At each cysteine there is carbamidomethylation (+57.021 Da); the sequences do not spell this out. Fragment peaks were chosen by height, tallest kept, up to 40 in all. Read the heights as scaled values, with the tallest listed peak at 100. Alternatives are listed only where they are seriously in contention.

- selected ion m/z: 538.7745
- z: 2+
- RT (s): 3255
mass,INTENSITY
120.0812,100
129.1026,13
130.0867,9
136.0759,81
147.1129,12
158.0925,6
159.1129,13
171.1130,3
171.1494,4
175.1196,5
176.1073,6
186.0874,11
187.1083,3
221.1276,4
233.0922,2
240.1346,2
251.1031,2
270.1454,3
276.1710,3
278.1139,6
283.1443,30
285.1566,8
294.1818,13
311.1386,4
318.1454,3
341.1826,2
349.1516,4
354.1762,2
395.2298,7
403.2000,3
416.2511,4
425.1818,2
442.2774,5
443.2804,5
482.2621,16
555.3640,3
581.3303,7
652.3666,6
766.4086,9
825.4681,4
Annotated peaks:
  147.1129 y1 +K
  294.1818 y2 +F
  395.2298 y3 +T
  482.2621 y4 +S
  581.3303 y5 +V
  652.3666 y6 +A
  766.4086 y7 +N
  311.1386 b2 +FY
  425.1818 b3 +N
  129.1026 y1-H2O
  130.0867 y1-NH3
  276.1710 y2-H2O
  283.1443 a2
  158.0925 internal NA-CO
  159.1129 internal VS-CO
  171.1130 internal AV
  186.0874 internal NA
  187.1083 internal VS
  278.1139 internal YN
  285.1566 internal NAV
  349.1516 internal YNA
  120.0812 imm(F)
  136.0759 imm(Y)
Best candidate: FYNAVSTFK (prob. 99%)
Mods: none
Elemental formula: C52H73N11O14
Theoretical neutral mass: 1075.5338 Da
Precursor mass error: +0.6 ppm
Matched intensity: 86%
Cleavages seen: 7 of 8
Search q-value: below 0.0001
Protein's organism: Proteus mirabilis
Measured neutral mass: 1075.534 Da
Order not shown by the fragments: F1-Y2

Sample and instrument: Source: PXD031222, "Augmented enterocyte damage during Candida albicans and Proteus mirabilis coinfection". Organisms in this study: Candida albicans and Proteus mirabilis HI4320. Conditions of this sample: strain: HI4320; medium: KBM cell culture medium; treatment: none (unconditioned medium); time: 5 h. Cleavage enzyme: trypsin. MS/MS acquired on Q Exactive HF.